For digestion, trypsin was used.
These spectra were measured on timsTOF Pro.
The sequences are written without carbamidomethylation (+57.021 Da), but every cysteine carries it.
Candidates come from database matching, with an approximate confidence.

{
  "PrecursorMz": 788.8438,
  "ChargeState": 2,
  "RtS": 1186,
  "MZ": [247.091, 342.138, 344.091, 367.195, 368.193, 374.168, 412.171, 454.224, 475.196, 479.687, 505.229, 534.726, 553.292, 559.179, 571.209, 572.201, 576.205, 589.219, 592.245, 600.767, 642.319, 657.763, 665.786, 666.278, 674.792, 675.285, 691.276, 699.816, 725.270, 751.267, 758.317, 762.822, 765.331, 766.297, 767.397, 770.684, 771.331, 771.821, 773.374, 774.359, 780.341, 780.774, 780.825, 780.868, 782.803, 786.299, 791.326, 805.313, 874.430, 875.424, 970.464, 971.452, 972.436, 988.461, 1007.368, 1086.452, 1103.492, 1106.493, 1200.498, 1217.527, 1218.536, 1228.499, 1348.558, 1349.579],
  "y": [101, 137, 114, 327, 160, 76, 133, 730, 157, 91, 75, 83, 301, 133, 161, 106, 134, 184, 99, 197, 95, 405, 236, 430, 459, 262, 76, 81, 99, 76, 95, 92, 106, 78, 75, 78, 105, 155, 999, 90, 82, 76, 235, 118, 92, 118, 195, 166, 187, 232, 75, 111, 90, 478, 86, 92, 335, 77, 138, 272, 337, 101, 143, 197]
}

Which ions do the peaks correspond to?
367.195 y3
454.224 y4
553.292 y5
773.374 y7
874.430 y8
988.461 y9
1103.492 y10
1217.527 y11
1348.558 y12
674.792 y12++
589.219 b5
970.464 y9-H2O
971.452 y9-NH3
1086.452 y10-NH3
1200.498 y11-NH3
600.767 y11-NH3++
665.786 y12-H2O++
666.278 y12-NH3++
342.138 b3-H2O
571.209 b5-H2O
572.201 b5-NH3
786.299 b7-H2O
1007.368 b9-NH3
780.341 prec-NH3++
1218.536 y11 M+1

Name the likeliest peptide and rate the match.
EVMNDNTGYVSGYK, probability 99%

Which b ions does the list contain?
b5.